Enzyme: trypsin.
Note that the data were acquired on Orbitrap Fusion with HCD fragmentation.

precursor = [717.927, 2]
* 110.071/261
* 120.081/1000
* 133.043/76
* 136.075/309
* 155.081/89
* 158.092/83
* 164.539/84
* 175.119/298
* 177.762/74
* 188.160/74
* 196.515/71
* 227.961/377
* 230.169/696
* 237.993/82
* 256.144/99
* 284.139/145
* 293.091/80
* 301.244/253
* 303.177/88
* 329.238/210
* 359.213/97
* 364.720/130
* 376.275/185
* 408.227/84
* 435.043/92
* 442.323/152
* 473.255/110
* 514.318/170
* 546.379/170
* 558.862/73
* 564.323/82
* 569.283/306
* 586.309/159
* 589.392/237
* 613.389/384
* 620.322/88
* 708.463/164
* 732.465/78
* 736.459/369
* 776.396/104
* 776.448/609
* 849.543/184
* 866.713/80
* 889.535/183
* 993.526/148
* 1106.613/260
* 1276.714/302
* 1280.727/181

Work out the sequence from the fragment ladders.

Since the precursor at m/z 717.927 has charge 2+, its neutral mass is 1433.839 Da.

The y series is read from the C-terminus and starts from water plus a proton (19.018):
y1 175.119: +156.101 = R
y2 303.177: +128.058 = Q
y4 586.309: +283.132 = a gap consistent with P + W
y 993.526: +407.217 = residues left unassigned
y 1106.613: +113.087 = L/I
From the end of the y ladder to the whole peptide (MH+): 328.23 = V with the terminal +229.16

Reading the b ions from the N-terminus, with a proton (1.007) as the start:
b1 329.238: +328.231 = V with the terminal +229.16
b2 442.323: +113.085 = L/I
b3 589.392: +147.069 = F
b4 736.459: +147.067 = F
b5 849.543: +113.084 = L/I

Sequence with mass gaps: [TMT6plex]-VLFFL[283.132]QR. I and L are not distinguished.

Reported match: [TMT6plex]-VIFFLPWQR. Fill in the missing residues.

- PW: calculated 283.132, observed 283.132
Calculated mass 1433.839 Da; observed 1433.839 Da.

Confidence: 99%
Marked peaks:
- 175.119: y1
- 303.177: y2
- 586.309: y4
- 993.526: y7
- 1106.613: y8
- 329.238: b1
- 442.323: b2
- 589.392: b3
- 736.459: b4
- 849.543: b5
- 158.092: y1-NH3
- 569.283: y4-NH3
- 301.244: a1
- 708.463: a4
- 408.227: internal IFF
- 120.081: imm. F
- 230.169: whole tag